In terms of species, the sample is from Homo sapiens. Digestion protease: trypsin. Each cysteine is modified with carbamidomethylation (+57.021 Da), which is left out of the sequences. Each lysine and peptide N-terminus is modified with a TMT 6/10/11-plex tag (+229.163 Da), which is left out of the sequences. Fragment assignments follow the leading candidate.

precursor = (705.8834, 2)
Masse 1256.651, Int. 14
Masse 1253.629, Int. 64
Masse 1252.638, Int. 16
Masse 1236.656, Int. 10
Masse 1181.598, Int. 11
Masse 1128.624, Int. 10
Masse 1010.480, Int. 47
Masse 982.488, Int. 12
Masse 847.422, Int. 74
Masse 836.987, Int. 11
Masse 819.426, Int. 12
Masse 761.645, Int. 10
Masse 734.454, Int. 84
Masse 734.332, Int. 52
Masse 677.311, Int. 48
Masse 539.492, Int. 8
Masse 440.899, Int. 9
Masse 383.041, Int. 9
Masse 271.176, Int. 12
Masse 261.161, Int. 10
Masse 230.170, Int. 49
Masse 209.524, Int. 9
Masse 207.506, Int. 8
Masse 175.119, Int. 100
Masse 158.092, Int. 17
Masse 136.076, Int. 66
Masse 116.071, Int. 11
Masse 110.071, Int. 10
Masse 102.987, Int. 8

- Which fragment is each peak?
  imm(Y) at 136.076 | y1-NH3 at 158.092 | y1 at 175.119 | whole tag at 230.170 | y2-NH3 at 271.176 | b5 at 677.311 | b6 at 734.332 | y6 at 734.454 | a7 at 819.426 | b7 at 847.422 | a8 at 982.488 | b8 at 1010.480 | b10 at 1236.656

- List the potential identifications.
  GGMSDGLYLLR (very high)

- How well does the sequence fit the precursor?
  m/z (calc) = 705.8843; error = -1.2 ppm.

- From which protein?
  Tyrosine-protein kinase SYK (SYK, P43405), residues 32 to 42.